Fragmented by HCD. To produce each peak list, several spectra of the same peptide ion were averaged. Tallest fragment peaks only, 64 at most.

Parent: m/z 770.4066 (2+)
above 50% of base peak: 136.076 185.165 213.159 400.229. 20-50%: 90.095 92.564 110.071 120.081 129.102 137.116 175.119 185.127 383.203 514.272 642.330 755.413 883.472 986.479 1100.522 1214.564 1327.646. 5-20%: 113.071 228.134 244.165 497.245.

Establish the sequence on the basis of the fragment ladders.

Precursor neutral mass is 1538.799 Da (m/z 770.4066, charge state 2+).

y series, read from the C-terminus, beginning at water plus a proton (19.018):
y1 175.119: +156.101 = R
y3 400.229: +225.110 = perhaps P + Q (order unknown)
y4 514.272: +114.043 = N
y5 642.330: +128.058 = Q
y6 755.413: +113.083 = L/I
y7 883.472: +128.059 = Q
y8 986.479: +103.007 = C
y9 1100.522: +114.043 = N
y10 1214.564: +114.042 = N
y11 1327.646: +113.082 = L/I
MH+ - last y ion: 212.16 = perhaps L/I + V (order unknown)

Together the steps give [gap 212.16]LNNCQLQN[gap 225.110]R, with each open stretch written as its mass. L is written for L/I.

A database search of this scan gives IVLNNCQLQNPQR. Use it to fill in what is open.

212.16 = IV (calculated 212.152)
225.110 = PQ (calculated 225.111)
Whole peptide: calculated 1538.799 Da, measured 1538.799.

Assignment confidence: confident
Ion assignments:
m/z 175.119: y1
m/z 400.229: y3
m/z 514.272: y4
m/z 642.330: y5
m/z 755.413: y6
m/z 883.472: y7
m/z 986.479: y8
m/z 1100.522: y9
m/z 1214.564: y10
m/z 1327.646: y11
m/z 213.159: b2
m/z 383.203: y3-NH3
m/z 497.245: y4-NH3
m/z 185.165: a2
m/z 228.134: internal LN